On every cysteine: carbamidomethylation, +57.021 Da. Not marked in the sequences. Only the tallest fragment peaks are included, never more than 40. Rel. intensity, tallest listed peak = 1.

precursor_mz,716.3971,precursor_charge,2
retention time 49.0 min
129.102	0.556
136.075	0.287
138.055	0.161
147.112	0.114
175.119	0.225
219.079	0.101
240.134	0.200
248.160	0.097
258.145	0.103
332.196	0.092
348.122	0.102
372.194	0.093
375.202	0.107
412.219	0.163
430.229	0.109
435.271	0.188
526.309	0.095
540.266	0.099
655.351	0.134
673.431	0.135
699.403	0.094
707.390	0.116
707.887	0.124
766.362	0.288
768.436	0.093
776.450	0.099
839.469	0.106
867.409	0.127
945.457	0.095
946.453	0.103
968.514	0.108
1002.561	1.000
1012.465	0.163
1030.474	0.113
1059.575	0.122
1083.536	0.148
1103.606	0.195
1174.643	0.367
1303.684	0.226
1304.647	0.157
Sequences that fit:
- KEATPELLDFIR, 0.99
Monoisotopic mass: 1430.7769 Da
Precursor mass error: +1.9 ppm
Matched intensity: 43%
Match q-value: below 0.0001
Order not shown by the fragments: P5-D9, F10-I11
Ion assignments: {"175.119": "y1 +R", "435.271": "y3 +FI", "1002.561": "y8", "1103.606": "y9 +T", "1174.643": "y10 +A", "1303.684": "y11 +E", "258.145": "b2 +KE", "430.229": "b4 +AT", "240.134": "b2-H2O", "412.219": "b4-H2O", "707.390": "precursor-H2O^2", "707.887": "precursor-NH3^2"}

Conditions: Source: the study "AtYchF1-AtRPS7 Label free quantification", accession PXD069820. The biological material was derived from Arabidopsis thaliana. Sample details: material: whole seedlings; time: 11 days old. Proteolysis: trypsin. Instrument: Orbitrap Fusion Lumos, HCD.